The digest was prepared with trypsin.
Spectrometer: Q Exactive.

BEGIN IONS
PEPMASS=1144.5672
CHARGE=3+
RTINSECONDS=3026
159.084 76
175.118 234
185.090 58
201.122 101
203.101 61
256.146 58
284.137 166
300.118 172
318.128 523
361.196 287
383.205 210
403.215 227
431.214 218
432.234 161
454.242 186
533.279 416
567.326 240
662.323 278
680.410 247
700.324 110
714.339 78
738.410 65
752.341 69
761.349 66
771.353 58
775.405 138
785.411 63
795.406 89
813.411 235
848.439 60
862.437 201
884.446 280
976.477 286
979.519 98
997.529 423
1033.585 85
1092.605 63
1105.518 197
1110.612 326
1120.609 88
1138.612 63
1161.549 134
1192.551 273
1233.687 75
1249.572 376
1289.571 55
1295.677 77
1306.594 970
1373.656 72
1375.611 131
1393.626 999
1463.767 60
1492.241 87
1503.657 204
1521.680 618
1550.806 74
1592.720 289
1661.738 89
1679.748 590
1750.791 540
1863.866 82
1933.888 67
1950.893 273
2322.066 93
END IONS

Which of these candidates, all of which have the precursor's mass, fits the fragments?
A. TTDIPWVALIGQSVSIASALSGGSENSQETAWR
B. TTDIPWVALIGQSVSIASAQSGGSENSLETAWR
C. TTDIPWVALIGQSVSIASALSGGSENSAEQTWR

B.

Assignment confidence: high
Matched peaks: 175.118 y1, 361.196 y2, 432.234 y3, 533.279 y4, 662.323 y5, 775.405 y6, 862.437 y7, 976.477 y8, 1105.518 y9, 1192.551 y10, 1249.572 y11, 1306.594 y12, 1393.626 y13, 1521.680 y14, 761.349 y14^2, 1592.720 y15, 1679.748 y16, 1750.791 y17, 1863.866 y18, 1950.893 y19, 2322.066 y23, 1161.549 y23^2, 203.101 b2, 318.128 b3, 431.214 b4, 714.339 b6, 813.411 b7, 884.446 b8, 997.529 b9, 1110.612 b10, 1295.677 b12, 1289.571 y12-17, 1375.611 y13-18, 1503.657 y14-18, 752.341 y14-18^2, 1661.738 y16-18, 1933.888 y19-17, 1492.241 y29-18^2, 185.090 b2-18, 300.118 b3-18, 795.406 b7-18, 979.519 b9-18, 1092.605 b10-18, 1463.767 b14-18, 1550.806 b15-18, 403.215 a4, 785.411 a7, 201.122 internal SI, 284.137 internal PW, 383.205 internal PWV, 454.242 internal PWVA, 567.326 internal PWVAL, 680.410 internal PWVALI